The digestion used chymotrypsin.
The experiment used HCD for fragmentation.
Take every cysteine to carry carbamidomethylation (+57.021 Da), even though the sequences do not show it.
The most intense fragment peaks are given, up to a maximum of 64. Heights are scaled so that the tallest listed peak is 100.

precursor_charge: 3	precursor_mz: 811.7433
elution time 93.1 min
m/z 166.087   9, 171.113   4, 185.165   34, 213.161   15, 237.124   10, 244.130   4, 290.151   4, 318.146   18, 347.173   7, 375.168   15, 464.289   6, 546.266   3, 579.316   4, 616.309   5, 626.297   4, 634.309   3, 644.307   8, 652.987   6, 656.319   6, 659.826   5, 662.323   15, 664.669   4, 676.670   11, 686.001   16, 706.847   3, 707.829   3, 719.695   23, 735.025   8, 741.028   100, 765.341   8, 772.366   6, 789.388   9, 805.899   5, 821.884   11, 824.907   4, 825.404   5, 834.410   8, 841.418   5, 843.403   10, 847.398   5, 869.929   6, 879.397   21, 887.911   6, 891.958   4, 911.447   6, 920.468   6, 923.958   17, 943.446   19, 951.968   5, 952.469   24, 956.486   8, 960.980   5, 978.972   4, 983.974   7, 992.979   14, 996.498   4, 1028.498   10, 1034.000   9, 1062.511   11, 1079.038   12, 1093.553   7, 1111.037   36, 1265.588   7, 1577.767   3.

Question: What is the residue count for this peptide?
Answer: Peptide length = 24 residues.

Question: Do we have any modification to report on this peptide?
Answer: Yes, namely oxidation on M17.

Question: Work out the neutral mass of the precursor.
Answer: In daltons, 2432.208, from (m/z − 1.00728) × 3.

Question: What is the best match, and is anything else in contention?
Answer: IVPGYGPTAGAAISSHM(+15.99)DIDKVAF
How sure: 0.98
Other possibilities: nothing close

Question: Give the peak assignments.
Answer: 166.087 [y1] | 185.165 [a2] | 213.161 [b2] | 237.124 [y2] | 318.146 [internal PGY] | 375.168 [internal PGYG] | 464.289 [y4] | 546.266 [y9²⁺] | 579.316 [y5] | 741.028 [y22³⁺] | 789.388 [y15²⁺] | 824.907 [y16²⁺] | 825.404 [y16²⁺ M+1] | 891.958 [y18-CH4SO²⁺] | 920.468 [y19-CH4SO²⁺] | 923.958 [y18²⁺] | 952.469 [y19²⁺] | 1034.000 [y20²⁺] | 1062.511 [y21²⁺] | 1079.038 [y22-CH4SO²⁺] | 1111.037 [y22²⁺] | 1265.588 [y11] | 1577.767 [y15]